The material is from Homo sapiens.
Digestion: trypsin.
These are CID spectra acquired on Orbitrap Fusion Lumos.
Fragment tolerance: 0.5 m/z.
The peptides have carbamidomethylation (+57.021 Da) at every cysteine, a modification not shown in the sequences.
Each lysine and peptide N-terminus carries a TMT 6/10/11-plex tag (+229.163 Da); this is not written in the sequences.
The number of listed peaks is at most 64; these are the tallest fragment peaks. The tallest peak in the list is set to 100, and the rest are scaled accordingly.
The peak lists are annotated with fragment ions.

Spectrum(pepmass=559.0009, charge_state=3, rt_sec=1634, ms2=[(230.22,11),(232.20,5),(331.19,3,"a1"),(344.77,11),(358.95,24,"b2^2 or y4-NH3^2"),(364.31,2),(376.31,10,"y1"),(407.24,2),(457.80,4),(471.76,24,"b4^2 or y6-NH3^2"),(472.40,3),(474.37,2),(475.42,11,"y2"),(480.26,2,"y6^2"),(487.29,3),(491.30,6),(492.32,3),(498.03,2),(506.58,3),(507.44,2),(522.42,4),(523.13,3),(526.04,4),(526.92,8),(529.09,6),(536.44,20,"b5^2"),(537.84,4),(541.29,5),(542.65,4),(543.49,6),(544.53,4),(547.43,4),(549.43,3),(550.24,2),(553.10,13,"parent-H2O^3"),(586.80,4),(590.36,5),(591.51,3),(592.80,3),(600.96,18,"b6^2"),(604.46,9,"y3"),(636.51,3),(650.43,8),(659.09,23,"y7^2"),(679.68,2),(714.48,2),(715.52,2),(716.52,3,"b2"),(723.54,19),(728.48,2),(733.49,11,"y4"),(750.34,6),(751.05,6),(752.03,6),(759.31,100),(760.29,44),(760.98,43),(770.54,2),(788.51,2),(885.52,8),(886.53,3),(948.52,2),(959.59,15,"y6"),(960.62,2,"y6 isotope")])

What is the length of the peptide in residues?
Peptide length = 8 residues.

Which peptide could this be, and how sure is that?
EKPEEEVK
ID confidence: 0.99
Next best: none

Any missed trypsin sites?
Zero missed sites.

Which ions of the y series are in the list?
y1, y2, y3, y4, y6 and y7.

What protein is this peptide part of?
Spliceosome-associated protein CWC27 homolog (CWC27, Q6UX04), residues 185 to 192.

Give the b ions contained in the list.
b2, b5 and b6.